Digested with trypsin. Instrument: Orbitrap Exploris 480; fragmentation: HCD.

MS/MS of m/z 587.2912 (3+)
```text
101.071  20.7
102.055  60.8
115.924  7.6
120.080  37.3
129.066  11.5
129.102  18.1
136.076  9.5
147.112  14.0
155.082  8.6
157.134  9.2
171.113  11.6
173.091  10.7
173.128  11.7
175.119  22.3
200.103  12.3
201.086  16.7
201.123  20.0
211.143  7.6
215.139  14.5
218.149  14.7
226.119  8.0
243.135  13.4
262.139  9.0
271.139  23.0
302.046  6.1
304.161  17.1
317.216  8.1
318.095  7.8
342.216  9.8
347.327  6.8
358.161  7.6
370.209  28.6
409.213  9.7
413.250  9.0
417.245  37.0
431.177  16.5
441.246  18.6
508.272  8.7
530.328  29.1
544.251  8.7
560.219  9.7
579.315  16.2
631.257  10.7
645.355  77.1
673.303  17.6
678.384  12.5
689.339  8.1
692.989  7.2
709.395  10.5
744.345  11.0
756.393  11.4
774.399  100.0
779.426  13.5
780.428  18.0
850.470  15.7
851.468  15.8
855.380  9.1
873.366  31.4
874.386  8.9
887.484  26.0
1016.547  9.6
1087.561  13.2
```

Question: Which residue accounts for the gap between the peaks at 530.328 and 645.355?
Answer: The difference is 115.027, which corresponds to aspartate (D), residue mass 115.027.

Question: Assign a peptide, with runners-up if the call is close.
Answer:
1. LSDDIEAEIEDLLER: firm

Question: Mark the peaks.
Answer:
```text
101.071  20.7 ?
102.055  60.8 imm E
115.924  7.6 ?
120.080  37.3 ?
129.066  11.5 ?
129.102  18.1 ?
136.076  9.5 ?
147.112  14.0 ?
155.082  8.6 ?
157.134  9.2 ?
171.113  11.6 ?
173.091  10.7 internal EA-CO
173.128  11.7 a2
175.119  22.3 y1
200.103  12.3 ?
201.086  16.7 internal EA
201.123  20.0 b2
211.143  7.6 ?
215.139  14.5 internal IE-CO
218.149  14.7 ?
226.119  8.0 ?
243.135  13.4 internal IE
262.139  9.0 ?
271.139  23.0 ?
302.046  6.1 ?
304.161  17.1 y2
317.216  8.1 ?
318.095  7.8 internal SDD
342.216  9.8 ?
347.327  6.8 ?
358.161  7.6 internal DIE
370.209  28.6 ?
409.213  9.7 ?
413.250  9.0 ?
417.245  37.0 y3
431.177  16.5 b4
441.246  18.6 ?
508.272  8.7 ?
530.328  29.1 y4
544.251  8.7 ?
560.219  9.7 ?
579.315  16.2 ?
631.257  10.7 ?
645.355  77.1 y5
673.303  17.6 b6
678.384  12.5 ?
689.339  8.1 ?
692.989  7.2 ?
709.395  10.5 ?
744.345  11.0 b7
756.393  11.4 y6-H2O
774.399  100.0 y6
779.426  13.5 ?
780.428  18.0 ?
850.470  15.7 ?
851.468  15.8 ?
855.380  9.1 b8-H2O
873.366  31.4 ?
874.386  8.9 ?
887.484  26.0 y7
1016.547  9.6 ?
1087.561  13.2 y9
```

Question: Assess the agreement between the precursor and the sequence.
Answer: From the calculated m/z, 587.2914, an error of -0.3 ppm follows.

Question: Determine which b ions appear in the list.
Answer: b2, b4, b6 and b7.

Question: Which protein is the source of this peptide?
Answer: Phosphoglucosamine mutase (glmM, Q1MC77, Rhizobium johnstonii), residues 121 to 135.

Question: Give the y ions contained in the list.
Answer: y1, y2, y3, y4, y5, y6, y7 and y9.